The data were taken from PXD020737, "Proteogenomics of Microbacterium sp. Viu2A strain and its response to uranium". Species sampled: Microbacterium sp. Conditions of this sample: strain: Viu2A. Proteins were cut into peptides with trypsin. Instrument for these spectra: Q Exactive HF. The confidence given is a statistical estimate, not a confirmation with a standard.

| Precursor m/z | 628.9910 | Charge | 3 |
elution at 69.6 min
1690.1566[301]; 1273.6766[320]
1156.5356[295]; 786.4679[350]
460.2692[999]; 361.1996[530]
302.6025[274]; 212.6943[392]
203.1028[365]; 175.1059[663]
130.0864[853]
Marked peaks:
y2 +WR: 361.1996
y3 +V: 460.2692
y7: 786.4679
y12: 1273.6766
b2 +TT: 203.1028
b12: 1156.5356
a2: 175.1059
Proposed peptide: TTSNAHTLTGDGVGIVWR 90%
PTMs: none
Monoisotopic mass: 1883.9490 Da
Error: +1.2 ppm
Share of listed intensity explained: 66%
Order taken from the database: S3-H6, T7-D11, V13-I15, W17-R18